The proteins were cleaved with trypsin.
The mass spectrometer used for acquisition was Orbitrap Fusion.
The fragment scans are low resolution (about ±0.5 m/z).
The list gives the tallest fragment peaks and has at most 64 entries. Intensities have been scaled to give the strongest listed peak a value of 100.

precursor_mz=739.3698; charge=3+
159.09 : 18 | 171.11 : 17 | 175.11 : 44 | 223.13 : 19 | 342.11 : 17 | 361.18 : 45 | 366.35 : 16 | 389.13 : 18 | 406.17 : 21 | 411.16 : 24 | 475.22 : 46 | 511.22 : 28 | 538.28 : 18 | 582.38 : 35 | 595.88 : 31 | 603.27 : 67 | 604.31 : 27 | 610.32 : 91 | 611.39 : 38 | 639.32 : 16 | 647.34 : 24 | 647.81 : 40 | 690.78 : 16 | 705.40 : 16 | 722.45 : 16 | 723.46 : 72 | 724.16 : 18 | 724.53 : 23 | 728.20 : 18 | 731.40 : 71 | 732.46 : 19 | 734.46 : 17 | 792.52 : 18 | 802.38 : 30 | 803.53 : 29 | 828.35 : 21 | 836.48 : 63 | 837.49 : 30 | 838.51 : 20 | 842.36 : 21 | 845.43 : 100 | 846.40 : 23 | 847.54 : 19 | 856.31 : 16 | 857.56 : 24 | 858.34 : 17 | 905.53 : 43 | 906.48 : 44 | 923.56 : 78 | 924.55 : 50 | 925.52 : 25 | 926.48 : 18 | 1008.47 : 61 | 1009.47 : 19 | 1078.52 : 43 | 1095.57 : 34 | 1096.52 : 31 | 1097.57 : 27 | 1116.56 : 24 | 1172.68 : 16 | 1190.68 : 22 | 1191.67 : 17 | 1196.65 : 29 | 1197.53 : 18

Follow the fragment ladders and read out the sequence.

The uncharged mass of the precursor at m/z 739.3698 (3+) is 2215.088 Da.

y ladder as read from the C-terminus, with water plus a proton (19.018) as the base:
y1 175.11: +156.09 = R
y2 361.18: +186.07 = W
y3 475.22: +114.04 = N
y4 603.27: +128.05 = K/Q
y5 731.40: +128.13 = K/Q
y6 845.43: +114.03 = N
y7 1008.47: +163.04 = Y
y8 1095.57: +87.10 = S
y9 1196.65: +101.08 = T
What remains between the final y ion and the whole peptide (MH+)? 1019.44 = an unresolved gap

b ions, from the N-terminus, starting at a proton (1.007):
b? 511.22: +510.21 = an unresolved gap
b? 610.32: +99.10 = V
b? 723.46: +113.14 = L/I
b? 836.48: +113.02 = L/I
b? 923.56: +87.08 = S

b 923.56 plus y 1196.65 differs from the neutral mass plus two protons by 96.89 = P

The steps fix {510.21}VLLSPTSYN(K/Q)(K/Q)NWR, where a mass stands for residues that they leave open. Leu and Ile weigh the same, so both are written L.

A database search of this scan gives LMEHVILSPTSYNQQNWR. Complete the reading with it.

- LMEH: calculated 510.226, observed 510.21
Total: 2215.084 Da calculated, 2215.088 Da from the precursor.

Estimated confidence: almost certain
Ion assignments: imm. W = 159.09; y1 = 175.11; y2 = 361.18; y5++ = 366.35; y3 = 475.22; b4 = 511.22; b11-H2O++ = 595.88; y4 = 603.27; y4 isotope = 604.31; b5 = 610.32; b5 isotope = 611.39; y10++ = 647.34; y11++ = 690.78; b6-H2O = 705.40; b6 = 723.46; y5 = 731.40; y5 isotope = 732.46; b13-H2O++ = 734.46; y6-NH3 = 828.35; b7 = 836.48; b7 isotope = 837.49; y6 = 845.43; y6 isotope = 846.40; b8-H2O = 905.53; b8 = 923.56; b8 isotope = 924.55; y7 = 1008.47; y7 isotope = 1009.47; y8-NH3 = 1078.52; y8 = 1095.57; b11-H2O = 1190.68; b11-H2O isotope = 1191.67; y9 = 1196.65; y9 isotope = 1197.53